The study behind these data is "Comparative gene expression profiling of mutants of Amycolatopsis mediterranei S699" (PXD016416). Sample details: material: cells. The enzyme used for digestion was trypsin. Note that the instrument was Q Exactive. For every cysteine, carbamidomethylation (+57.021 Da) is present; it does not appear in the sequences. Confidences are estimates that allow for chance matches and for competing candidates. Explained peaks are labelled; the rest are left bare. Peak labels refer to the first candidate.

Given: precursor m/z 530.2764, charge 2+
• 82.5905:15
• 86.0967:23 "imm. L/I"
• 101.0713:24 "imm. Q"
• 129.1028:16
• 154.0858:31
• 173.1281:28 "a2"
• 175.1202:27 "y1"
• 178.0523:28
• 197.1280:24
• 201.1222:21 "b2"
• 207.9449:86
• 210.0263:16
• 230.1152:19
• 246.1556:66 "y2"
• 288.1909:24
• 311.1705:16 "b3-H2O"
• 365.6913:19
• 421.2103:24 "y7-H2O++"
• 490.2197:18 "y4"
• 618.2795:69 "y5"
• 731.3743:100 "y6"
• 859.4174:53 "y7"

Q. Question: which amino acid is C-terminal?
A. That is arginine (R).

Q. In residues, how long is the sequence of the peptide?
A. 9 residues in total.

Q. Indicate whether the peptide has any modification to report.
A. No, there is none to report.

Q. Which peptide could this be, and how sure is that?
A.
- VTQLQEDAR	very strong, 99%

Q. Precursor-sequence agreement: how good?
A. With a calculated m/z of 530.2751, the error comes to +2.5 ppm.

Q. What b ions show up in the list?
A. b2.

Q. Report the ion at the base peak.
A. It is y6 at m/z 731.3743: the last 6 residues (LQEDAR), charge 1+.

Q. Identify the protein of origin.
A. Serine/threonine protein phosphatase PstP (RAM_00275, A0A9R0U4L3), residues 370 to 378.